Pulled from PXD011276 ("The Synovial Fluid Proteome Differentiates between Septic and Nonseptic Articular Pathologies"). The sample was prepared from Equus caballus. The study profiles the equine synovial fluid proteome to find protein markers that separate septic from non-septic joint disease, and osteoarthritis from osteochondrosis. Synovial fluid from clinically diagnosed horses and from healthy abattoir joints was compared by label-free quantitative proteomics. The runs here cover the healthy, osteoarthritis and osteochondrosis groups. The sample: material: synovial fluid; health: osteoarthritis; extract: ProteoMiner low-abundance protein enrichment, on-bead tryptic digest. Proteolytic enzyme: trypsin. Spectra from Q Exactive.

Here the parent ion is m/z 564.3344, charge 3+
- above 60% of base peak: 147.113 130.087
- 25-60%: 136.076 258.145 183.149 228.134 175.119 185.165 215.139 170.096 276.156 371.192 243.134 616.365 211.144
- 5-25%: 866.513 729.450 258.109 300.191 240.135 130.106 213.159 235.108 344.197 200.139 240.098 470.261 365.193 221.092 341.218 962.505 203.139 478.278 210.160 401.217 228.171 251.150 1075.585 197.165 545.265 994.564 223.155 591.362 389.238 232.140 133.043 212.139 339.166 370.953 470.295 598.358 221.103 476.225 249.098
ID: KVIEQVQHINLLQ(+0.98)K (prob. 0.99)
Mods: deamidation on Q13
Elemental formula: C76H131N21O22
Mass error: +2.1 ppm
Cleavages seen: 10 of 13
Stretches of unproven order: K1-V2, I3-E4, N10-L11
Assignments:
147.113: y1
276.156: y2
389.238: y3
616.365: y5
729.450: y6
866.513: y7
994.564: y8
228.171: b2
470.295: b4
598.358: b5
130.087: y1-NH3
258.145: y2-H2O
210.160: b2-H2O
211.144: b2-NH3
341.218: int INL
365.193: int VQH
371.192: int IEQ
470.261: int VIEQ
478.278: int VQHI